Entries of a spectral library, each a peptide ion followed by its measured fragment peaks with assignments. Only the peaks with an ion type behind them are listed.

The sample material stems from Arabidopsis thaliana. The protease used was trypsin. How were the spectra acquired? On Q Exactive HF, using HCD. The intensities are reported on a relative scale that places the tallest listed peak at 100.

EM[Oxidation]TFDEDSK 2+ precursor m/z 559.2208
{129.102, 80}[y1-H2O] {234.146, 60}[y2] {259.075, 100}[b2-H2O] {593.244, 96}[y5] {740.301, 89}[y6] {841.358, 64}[y7]
Certainty: near certain

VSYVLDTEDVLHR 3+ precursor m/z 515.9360
{102.056, 3}[imm E] {110.072, 18}[imm H] {136.076, 100}[imm Y] {159.113, 27}[a2] {175.120, 22}[y1] {185.166, 14}[VL-CO internal]
{187.108, 25}[b2] {201.123, 8}[LD-CO internal] {213.159, 5}[VL internal] {217.080, 4}[DT internal] {223.108, 31}[SY-CO internal] {229.119, 11}[LD internal]
{235.144, 48}[YV-CO internal] {251.103, 36}[SY internal] {263.140, 21}[YV internal] {312.178, 16}[y2] {328.188, 4}[VLD internal] {332.161, 17}[b3-H2O]
{350.171, 26}[b3] {425.261, 15}[y3] {435.233, 4}[y7 2+] {492.742, 4}[y8 2+] {524.330, 19}[y4] {540.282, 6}[y9-H2O 2+]
{549.284, 10}[y9 2+] {639.357, 20}[y5] {768.400, 14}[y6] {869.451, 24}[y7] {984.475, 35}[y8] {1079.562, 4}[y9-H2O]
{1097.565, 33}[y9]
Certainty: near certain

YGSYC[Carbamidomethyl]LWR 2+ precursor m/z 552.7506
{136.076, 100}[imm Y] {159.092, 3}[imm W] {175.120, 16}[y1] {193.098, 7}[a2] {221.092, 12}[b2] {290.115, 3}[b3-H2O]
{308.125, 7}[b3] {361.199, 6}[y2] {474.285, 6}[y3] {634.312, 25}[y4] {797.370, 11}[y5] {884.409, 21}[y6]
{941.429, 37}[y7]
Certainty: near certain

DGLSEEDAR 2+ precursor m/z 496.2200
{145.060, 3}[a2] {173.055, 6}[b2] {175.119, 3}[y1] {201.123, 3}[LS internal] {217.080, 3}[SE internal] {246.155, 40}[y2]
{258.144, 13}[a3] {286.141, 13}[b3] {361.182, 5}[y3] {490.226, 18}[y4] {619.271, 22}[y5] {706.300, 100}[y6]
{819.388, 4}[y7]
Certainty: near certain

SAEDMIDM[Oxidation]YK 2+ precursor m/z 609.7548
{102.056, 23}[imm E] {104.054, 8}[imm M] {129.102, 100}[y1-H2O] {131.082, 59}[a2] {136.076, 31}[imm Y] {147.113, 18}[y1]
{159.077, 31}[b2] {572.235, 6}[y4] {685.322, 9}[y5] {816.360, 8}[y6] {931.389, 18}[y7] {1060.437, 20}[y8]
Certainty: near certain